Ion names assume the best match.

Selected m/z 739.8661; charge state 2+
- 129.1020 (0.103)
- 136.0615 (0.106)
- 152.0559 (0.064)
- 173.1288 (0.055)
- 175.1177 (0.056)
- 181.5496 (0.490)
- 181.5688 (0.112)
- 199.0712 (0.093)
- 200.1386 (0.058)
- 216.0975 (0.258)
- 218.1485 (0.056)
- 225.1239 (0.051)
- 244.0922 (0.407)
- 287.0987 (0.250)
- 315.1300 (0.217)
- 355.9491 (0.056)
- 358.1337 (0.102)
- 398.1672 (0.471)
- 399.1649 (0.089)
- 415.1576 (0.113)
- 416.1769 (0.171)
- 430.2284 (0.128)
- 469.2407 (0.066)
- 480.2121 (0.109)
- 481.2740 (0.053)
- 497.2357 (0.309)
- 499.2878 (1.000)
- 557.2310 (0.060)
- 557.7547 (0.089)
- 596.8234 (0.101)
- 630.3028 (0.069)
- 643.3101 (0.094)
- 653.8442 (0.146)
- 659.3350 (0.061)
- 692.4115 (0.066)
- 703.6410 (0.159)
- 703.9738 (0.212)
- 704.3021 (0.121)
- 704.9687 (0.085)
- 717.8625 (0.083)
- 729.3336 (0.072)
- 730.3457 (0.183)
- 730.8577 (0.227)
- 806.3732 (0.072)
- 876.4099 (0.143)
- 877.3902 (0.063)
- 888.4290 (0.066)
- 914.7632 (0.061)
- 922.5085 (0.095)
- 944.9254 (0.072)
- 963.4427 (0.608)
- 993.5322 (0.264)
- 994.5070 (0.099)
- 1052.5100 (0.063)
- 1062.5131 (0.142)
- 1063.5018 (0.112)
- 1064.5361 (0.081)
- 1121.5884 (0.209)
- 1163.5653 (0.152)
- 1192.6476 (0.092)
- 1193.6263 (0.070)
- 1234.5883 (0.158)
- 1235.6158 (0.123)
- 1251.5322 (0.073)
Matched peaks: y1 +R 175.1177; y5 692.4115; y7 +TE 922.5085; y8 +A 993.5322; y10 +GA 1121.5884; y11 +A 1192.6476; y11++ 596.8234; y12++ +N 653.8442; b2 +(+57.02)-DN 287.0987; b3 +A 358.1337; b4 +G 415.1576; b6 +AA 557.2310; prec-H2O++ 730.8577
Peptide candidates:
1) (+57.02)-DNAGAATEEFIKR (low)
2) D(+57.02)NAGAATEEFIKR (low)
Too few site-determining ions to place the modification firmly.
Protein: Fructose-bisphosphate aldolase C (Aldoc, P05063)
Position in protein: 319-331
Organism: Mus musculus

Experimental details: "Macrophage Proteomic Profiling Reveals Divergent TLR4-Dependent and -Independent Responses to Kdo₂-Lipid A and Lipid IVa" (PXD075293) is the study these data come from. This one is from Mus musculus. The sample: strain: immortalized bone-marrow-derived macrophages (iBMDM); material: cells; genotype: wild type; treatment: Pam3CSK4 priming then transfected Kdo2-lipid A (double stimulation); time: 6 h priming then 24 h transfection. Proteolysis was carried out with trypsin. Acquisition: HCD on LTQ Orbitrap Elite.